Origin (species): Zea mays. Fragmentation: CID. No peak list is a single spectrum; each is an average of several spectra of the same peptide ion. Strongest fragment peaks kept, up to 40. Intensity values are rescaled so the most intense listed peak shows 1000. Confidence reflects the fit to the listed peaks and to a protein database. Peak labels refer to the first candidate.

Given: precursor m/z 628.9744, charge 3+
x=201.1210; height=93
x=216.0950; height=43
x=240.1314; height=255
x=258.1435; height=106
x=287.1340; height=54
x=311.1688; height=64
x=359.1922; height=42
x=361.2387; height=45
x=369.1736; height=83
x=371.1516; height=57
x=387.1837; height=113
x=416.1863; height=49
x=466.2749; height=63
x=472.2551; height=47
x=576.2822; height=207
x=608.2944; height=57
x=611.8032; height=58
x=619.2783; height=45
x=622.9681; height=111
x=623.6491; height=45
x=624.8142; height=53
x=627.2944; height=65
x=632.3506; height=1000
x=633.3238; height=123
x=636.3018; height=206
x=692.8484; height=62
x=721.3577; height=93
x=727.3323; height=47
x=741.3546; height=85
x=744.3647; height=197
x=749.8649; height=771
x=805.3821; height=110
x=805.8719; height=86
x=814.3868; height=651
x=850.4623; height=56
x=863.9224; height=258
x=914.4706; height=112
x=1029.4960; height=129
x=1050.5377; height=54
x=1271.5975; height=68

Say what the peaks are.
internal-TV at 201.12; b3-H2O at 240.13; b3 at 258.14; a4 at 359.19; b4-H2O at 369.17; b4 at 387.18; y3 at 466.27; y15³⁺ at 576.28; p-H2O³⁺ at 622.97; y10-H2O²⁺ at 627.29; y10²⁺ at 636.30; y11²⁺ at 692.85; y12²⁺ at 721.36; y5-NH3 at 727.33; y13-NH3²⁺ at 741.35; y5 at 744.36; y13²⁺ at 749.86; y14-H2O²⁺ at 805.38; y14-NH3²⁺ at 805.87; y14²⁺ at 814.39; y15²⁺ at 863.92; y7 at 914.47; y8 at 1029.50; y10 at 1271.60

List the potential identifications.
#1 GTVEGGINQDGIDYYKR (very high, 99%)